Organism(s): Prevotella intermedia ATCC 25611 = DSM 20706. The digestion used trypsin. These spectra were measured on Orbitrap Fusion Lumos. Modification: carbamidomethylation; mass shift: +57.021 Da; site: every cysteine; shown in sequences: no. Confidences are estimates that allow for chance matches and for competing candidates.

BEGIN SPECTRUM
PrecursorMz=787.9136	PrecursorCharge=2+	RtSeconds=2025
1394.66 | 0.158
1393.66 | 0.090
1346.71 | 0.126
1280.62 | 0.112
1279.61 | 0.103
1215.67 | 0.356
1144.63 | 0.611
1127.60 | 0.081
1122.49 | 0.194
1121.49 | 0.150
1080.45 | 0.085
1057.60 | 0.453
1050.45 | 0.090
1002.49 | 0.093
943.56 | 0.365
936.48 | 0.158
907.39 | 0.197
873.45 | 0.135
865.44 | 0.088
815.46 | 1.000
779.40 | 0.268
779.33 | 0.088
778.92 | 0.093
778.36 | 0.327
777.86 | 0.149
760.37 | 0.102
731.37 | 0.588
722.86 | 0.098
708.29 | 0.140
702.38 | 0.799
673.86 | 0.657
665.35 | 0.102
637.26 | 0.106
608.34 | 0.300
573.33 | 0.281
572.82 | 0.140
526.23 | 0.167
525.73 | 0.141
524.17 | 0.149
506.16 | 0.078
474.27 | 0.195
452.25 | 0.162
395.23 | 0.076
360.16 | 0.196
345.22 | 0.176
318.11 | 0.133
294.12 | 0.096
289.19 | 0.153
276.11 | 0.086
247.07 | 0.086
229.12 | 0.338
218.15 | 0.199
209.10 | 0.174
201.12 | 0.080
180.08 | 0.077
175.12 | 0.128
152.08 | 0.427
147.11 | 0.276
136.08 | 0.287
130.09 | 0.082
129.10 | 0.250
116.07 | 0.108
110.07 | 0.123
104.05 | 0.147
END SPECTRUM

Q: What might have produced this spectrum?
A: IDMASNKIEVEVAR
Certainty: 0.99

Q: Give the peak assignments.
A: 815.46: y7 | 702.38: y6 | 673.86: y12 2+ | 1144.63: y10 | 731.37: y13 2+ | 1057.60: y9 | 943.56: y8 | 1215.67: y11 | 229.12: b2 | 608.34: y11 2+ | 573.33: y5 | 779.40: precursor-NH3 2+ | 360.16: b3 | 474.27: y4 | 345.22: y3 | 104.05: immonium M | 572.82: y10 2+ | 873.45: b8 | 318.11: internal DMA | 175.12: y1 | 1346.71: y12 | 760.37: b7 | 722.86: y13-NH3 2+ | 1002.49: b9 | 247.07: internal DM | 1127.60: y10-NH3 | 201.12: a2